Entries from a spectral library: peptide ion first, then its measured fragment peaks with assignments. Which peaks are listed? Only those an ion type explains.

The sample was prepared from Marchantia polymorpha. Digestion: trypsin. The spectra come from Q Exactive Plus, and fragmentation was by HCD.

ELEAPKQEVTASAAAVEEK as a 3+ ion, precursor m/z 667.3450
(102.055 38) = a(1)
(129.102 19) = y(1)-18
(145.097 18) = int TA-28
(147.113 15) = y(1)
(159.076 11) = int AS
(171.112 14) = int AV
(173.092 21) = int TA
(201.087 17) = int EA
(215.139 81) = a(2)
(225.123 37) = b(2)-18
(226.155 23) = int PK
(243.133 33) = b(2)
(258.144 15) = y(2)-18
(276.155 21) = y(2)
(301.149 11) = int ASAA
(354.166 52) = b(3)-18
(372.178 17) = b(3)
(387.186 23) = y(3)-18
(405.197 29) = y(3)
(425.202 23) = b(4)-18
(483.256 32) = int PKQE
(504.265 31) = y(4)
(554.286 39) = b(10)-18^2
(575.303 42) = y(5)
(582.325 35) = int PKQEV
(633.323 10) = b(12)-18^2
(646.340 72) = y(6)
(717.376 48) = y(7)
(778.404 12) = b(7)-18
(779.408 26) = y(15)^2
(804.408 100) = y(8)
(814.927 10) = y(16)^2
(870.439 14) = y(17)-18^2
(875.446 51) = y(9)
(907.449 34) = b(8)-18
(925.460 44) = b(8)
(976.493 61) = y(10)
(1006.521 10) = b(9)-18
(1024.528 17) = b(9)
(1107.565 10) = b(10)-18
Posterior probability: 0.99

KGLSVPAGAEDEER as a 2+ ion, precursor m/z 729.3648
(175.118 6) = y(1)
(186.121 3) = b(2)
(281.193 3) = b(3)-18
(282.178 1) = b(3)-17
(299.206 6) = b(3)
(304.160 7) = y(2)
(357.210 1) = int GLSV
(368.229 4) = b(4)-18
(386.240 4) = b(4)
(433.202 6) = y(3)
(457.312 13) = a(5)
(467.296 17) = b(5)-18
(485.307 31) = b(5)
(487.215 5) = y(9)^2
(548.229 2) = y(4)
(653.394 1) = b(7)
(677.273 1) = y(5)
(720.362 6) = precursor-18^2
(720.855 4) = precursor-17^2
(748.308 1) = y(6)
(805.337 4) = y(7)
(876.365 4) = y(8)
(910.500 1) = b(10)
(955.407 1) = y(9)-18
(956.410 2) = y(9)-18 iso1
(973.419 100) = y(9)
(1025.516 1) = b(11)
(1072.490 8) = y(10)
(1154.571 2) = b(12)
(1159.520 11) = y(11)
(1272.605 3) = y(12)
(1329.626 10) = y(13)
Posterior probability: 0.99